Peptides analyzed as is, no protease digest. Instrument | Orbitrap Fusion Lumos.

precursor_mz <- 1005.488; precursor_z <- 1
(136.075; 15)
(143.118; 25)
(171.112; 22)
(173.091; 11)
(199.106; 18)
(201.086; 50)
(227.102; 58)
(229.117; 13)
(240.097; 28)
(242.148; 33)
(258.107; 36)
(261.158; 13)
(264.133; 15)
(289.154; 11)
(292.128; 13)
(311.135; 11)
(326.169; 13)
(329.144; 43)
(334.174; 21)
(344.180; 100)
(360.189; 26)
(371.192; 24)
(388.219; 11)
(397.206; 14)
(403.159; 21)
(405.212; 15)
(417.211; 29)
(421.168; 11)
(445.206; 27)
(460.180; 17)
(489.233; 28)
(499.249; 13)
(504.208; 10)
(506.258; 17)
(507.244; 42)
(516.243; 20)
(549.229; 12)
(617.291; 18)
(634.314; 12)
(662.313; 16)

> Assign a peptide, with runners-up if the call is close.
  GLAEQYPEV [near certain, 99%]

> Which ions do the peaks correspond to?
136.08 -> imm(Y), 143.12 -> a2, 171.11 -> b2, 229.12 -> y2-H2O, 242.15 -> b3, 311.14 -> internal AEQ-H2O, 326.17 -> y3-H2O, 329.14 -> internal AEQ, 344.18 -> y3, 371.19 -> b4, 403.16 -> internal EQY-H2O, 421.17 -> internal EQY, 489.23 -> y4-H2O, 499.25 -> b5, 507.24 -> y4, 617.29 -> y5-H2O, 634.31 -> a6, 662.31 -> b6

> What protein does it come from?
Multifunctional procollagen lysine hydroxylase and glycosyltransferase LH3 (PLOD3, O60568, Homo sapiens), residues 149 to 157.

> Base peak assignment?
At m/z 344.180 the ion is y3, which denotes the last 3 residues (PEV), charge 1+.

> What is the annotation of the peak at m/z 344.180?
m/z 344.180 is labelled y3, which refers to the last 3 residues (PEV), charge 1+.

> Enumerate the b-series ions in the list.
b2, b3, b4, b5 and b6.